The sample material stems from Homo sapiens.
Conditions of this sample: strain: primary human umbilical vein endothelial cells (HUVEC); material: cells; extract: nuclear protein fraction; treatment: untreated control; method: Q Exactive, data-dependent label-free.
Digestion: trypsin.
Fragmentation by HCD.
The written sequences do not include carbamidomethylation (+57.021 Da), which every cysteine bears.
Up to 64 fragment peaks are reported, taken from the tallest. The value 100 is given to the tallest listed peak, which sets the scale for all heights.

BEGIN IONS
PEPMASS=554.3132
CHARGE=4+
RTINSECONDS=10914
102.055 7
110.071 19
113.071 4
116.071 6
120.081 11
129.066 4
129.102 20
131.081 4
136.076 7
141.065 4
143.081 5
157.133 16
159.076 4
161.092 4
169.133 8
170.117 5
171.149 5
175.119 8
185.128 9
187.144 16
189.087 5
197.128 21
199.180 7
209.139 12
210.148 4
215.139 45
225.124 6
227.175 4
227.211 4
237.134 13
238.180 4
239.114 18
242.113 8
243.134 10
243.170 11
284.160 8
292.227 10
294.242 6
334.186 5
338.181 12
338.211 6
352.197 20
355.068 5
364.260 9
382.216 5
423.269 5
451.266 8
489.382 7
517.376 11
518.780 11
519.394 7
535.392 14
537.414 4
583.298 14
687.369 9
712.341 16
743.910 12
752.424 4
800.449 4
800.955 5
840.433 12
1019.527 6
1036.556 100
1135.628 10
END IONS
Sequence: ELLASTILTHVPVKEFNFR, probability 99%
Theoretical neutral mass: 2213.2208 Da
Mass error: +1.3 ppm
Share of listed intensity explained: 71%
Backbone bonds with an ion: 10 of 18
Residues the ladder does not order: E1-L2, L3-T6, T9-H10, P12-V13, F16-F18
Peak assignments: 1036.556 y8 | 215.139 a2 | 197.128 internal VP | 352.197 internal LTH | 110.071 imm H | 239.114 internal TH | 157.133 internal LA-CO | 712.341 y5 | 583.298 y4 | 237.134 internal HV | 338.181 internal THV | 743.910 y12 2+ | 840.433 y6 | 209.139 internal HV-CO | 120.081 imm F | 518.780 y8 2+ | 243.134 b2 | 1135.628 y9 | 185.128 internal LA | 687.369 y11 2+ | 169.133 internal VP-CO | 451.266 internal LTHV | 175.119 y1 | 102.055 a1 | 199.180 internal LL-CO | 1019.527 y8-NH3 | 225.124 b2-H2O | 338.211 b3-H2O | 800.955 y13 2+ M+1 | 334.186 internal HVP | 189.087 internal ST | 161.092 internal ST-CO | 800.449 y13 2+ | 227.175 internal LL | 141.065 internal AS-H2O | 159.076 internal AS | 131.081 internal AS-CO